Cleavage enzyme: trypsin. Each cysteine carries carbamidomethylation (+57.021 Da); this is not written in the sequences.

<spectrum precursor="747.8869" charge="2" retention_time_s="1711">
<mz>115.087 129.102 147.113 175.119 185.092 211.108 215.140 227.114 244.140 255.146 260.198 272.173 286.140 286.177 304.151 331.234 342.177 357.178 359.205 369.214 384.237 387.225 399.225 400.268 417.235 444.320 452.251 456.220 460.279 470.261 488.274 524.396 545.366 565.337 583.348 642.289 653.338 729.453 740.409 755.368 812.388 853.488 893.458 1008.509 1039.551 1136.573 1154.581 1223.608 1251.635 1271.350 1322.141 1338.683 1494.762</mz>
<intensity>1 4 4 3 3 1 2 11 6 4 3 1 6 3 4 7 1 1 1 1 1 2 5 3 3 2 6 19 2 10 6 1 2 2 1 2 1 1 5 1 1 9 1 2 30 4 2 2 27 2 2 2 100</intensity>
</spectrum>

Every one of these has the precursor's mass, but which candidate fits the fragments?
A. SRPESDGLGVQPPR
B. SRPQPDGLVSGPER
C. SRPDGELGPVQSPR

Answer: C
The counts of b and y ions that match are 6 for A, 4 for B and 16 for C.

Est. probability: 99%
Peak labels:
175.12,y(1)
272.17,y(2)
359.21,y(3)
740.41,y(7)
853.49,y(8)
1039.55,y(10)
1154.58,y(11)
1251.64,y(12)
244.14,b(2)
456.22,b(4)
642.29,b(6)
755.37,b(7)
812.39,b(8)
1008.51,b(10)
1136.57,b(11)
1223.61,b(12)
255.15,y(2)-NH3
342.18,y(3)-NH3
227.11,b(2)-NH3
1494.76,precursor
185.09,internal SP
357.18,internal GELG